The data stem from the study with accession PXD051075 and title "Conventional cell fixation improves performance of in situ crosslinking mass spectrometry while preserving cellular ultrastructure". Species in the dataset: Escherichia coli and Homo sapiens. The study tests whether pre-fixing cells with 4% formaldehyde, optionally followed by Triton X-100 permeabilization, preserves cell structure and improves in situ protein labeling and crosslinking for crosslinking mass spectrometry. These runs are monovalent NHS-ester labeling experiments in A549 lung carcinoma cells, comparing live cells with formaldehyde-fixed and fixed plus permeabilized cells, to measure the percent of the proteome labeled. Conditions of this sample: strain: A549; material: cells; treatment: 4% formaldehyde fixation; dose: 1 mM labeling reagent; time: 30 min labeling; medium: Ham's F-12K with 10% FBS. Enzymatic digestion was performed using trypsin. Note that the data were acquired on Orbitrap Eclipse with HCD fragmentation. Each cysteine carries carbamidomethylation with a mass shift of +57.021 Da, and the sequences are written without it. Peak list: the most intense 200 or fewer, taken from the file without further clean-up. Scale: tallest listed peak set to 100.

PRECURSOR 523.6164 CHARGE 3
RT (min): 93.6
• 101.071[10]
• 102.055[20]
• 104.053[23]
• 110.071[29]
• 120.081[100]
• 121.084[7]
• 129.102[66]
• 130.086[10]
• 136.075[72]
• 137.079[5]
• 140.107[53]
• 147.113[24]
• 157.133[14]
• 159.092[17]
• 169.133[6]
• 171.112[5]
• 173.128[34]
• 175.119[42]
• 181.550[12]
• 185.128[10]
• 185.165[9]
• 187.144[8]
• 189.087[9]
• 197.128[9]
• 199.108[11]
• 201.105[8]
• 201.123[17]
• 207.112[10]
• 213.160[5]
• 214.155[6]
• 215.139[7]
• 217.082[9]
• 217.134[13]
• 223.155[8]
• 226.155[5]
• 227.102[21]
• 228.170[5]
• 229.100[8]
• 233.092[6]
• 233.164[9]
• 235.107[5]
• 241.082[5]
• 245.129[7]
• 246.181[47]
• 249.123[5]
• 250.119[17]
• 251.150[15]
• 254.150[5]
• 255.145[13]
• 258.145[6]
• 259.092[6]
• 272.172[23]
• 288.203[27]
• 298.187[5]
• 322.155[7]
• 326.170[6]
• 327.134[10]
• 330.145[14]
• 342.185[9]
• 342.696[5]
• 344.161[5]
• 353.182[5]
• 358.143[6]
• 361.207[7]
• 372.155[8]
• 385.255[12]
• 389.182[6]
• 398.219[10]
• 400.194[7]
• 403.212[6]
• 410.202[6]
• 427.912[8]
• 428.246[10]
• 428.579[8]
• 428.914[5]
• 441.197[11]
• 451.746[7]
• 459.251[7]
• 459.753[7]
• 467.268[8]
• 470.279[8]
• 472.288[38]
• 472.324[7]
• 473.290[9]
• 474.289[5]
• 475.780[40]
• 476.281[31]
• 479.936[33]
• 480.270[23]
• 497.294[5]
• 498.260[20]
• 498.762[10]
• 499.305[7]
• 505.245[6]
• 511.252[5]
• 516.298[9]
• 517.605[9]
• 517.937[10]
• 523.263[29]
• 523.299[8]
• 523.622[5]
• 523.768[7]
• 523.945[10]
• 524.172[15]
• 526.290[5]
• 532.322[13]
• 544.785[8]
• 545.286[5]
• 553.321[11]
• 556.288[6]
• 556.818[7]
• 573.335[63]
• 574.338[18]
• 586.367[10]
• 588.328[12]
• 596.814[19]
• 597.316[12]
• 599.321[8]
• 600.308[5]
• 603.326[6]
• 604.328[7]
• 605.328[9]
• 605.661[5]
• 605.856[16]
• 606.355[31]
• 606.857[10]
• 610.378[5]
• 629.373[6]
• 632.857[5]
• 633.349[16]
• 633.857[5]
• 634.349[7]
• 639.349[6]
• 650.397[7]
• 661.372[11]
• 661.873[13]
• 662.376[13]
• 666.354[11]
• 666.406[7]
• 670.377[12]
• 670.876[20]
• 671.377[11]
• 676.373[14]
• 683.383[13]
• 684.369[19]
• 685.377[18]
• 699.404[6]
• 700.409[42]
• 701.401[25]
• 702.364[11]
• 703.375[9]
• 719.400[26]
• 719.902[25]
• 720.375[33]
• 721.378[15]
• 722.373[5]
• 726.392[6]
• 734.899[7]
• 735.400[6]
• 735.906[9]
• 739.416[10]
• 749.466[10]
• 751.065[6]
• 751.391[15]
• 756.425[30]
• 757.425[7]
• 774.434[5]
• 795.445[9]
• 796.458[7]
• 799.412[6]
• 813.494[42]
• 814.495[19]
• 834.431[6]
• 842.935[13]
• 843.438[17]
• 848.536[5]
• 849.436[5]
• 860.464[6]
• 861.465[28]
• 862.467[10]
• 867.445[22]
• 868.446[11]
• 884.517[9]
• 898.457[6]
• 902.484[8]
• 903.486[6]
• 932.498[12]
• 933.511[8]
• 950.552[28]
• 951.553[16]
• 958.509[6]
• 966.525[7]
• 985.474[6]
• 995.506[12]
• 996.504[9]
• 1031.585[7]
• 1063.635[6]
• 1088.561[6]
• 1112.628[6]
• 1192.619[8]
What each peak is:
- y(1), 147.113
- y(2), 246.181
- y(3), 361.207
- y(6), 699.404
- y(7), 756.425
- y(8), 884.517
- y(9)++, 499.305
- y(10), 1112.628
- y(10)++, 556.818
- y(11)++, 606.355
- y(12)++, 670.876
- y(13)++, 719.400
- y(13)+++, 479.936
- b(2), 229.100
- b(3), 358.143
- y(1)-H2O, 129.102
- y(1)-NH3, 130.086
- y(2)-H2O, 228.170
- y(12)-H2O++, 661.873
- a(2), 201.105
- a(3), 330.145
- Q immonium, 101.071
- E immonium, 102.055
- M immonium, 104.053
- y(13)+++ M+1, 480.270
- y(11)++ M+1, 606.857
- y(12)-H2O++ M+1, 662.376
- y(12)++ M+1, 671.377
- y(13)++ M+1, 719.902
- y(7) M+1, 757.425
Call: MPEVDLKGPQIDVK
Est. probability: 90%
Alternative assignments: none close
Modified residues: none | Chemical formula: C69H117N17O22S | Bond coverage: 11 of 13 | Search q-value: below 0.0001 | Taxon: Homo sapiens | Measured neutral mass: 1567.827 Da | Order not shown by the fragments: P9-I11
Likely also present: KPMLYSFQTSLPR [z=3] - y(1) 175.119, b(2) 226.155, y(2) 272.172, y(3) 385.255, b(4) 470.279, y(4) 472.288, y(5) 573.335, b(6) 720.375, b(7) 867.445, b(8) 995.506